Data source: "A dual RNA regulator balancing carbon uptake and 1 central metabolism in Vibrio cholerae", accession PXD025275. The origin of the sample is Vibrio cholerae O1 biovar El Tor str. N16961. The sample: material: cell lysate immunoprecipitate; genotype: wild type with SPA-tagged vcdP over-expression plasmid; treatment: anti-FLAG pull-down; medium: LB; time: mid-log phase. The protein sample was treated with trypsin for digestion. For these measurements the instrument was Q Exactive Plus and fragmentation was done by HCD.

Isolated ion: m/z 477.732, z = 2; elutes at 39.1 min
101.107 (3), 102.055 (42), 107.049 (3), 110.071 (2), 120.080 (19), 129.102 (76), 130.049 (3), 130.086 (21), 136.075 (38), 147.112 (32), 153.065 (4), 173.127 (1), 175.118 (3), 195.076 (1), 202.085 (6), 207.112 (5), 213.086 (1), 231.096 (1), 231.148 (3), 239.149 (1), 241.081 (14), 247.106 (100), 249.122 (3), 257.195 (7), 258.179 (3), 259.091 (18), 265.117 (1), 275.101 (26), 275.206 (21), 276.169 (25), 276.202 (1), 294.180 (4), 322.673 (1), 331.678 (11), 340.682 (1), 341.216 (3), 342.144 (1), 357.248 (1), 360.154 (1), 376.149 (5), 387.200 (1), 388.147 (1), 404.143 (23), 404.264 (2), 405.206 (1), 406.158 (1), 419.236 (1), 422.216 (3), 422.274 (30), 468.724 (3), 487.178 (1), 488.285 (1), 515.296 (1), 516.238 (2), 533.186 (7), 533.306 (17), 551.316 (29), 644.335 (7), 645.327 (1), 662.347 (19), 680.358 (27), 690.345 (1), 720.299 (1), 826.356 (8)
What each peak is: 147.112: y1 +K; 275.206: y2 +K; 422.274: y3 +F; 551.316: y4 +E; 680.358: y5 +E; 340.682: y5++; 422.216: y6++ +Y; 275.101: b2 +(pyro)-QY; 404.143: b3 +E; 533.186: b4 +E; 129.102: y1-H2O; 130.086: y1-NH3; 257.195: y2-H2O; 258.179: y2-NH3; 404.264: y3-H2O; 533.306: y4-H2O; 662.347: y5-H2O; 331.678: y5-H2O++; 247.106: a2; 376.149: a3; 468.724: prec-H2O++; 231.096: int(EE-CO); 241.081: int(EE-H2O); 259.091: int(EE); 276.169: int(FK); 388.147: int(EEF-H2O); 406.158: int(EEF); 101.107: immonium K; 102.055: immonium E; 120.080: immonium F; 136.075: immonium Y
Possible peptides:
1. (pyro)-QYEEFKK: 99%
Formula: C45H63N9O14 | Calculated monoisotopic mass: 953.4494 Da | Intensity explained: 89% | Cleavages seen: 6 of 6 | Protein: Citrate synthase (VC_2092, Q9KQA8) | Protein's organism: Vibrio cholerae | Observed mass: 953.449 Da | Order not shown by the fragments: none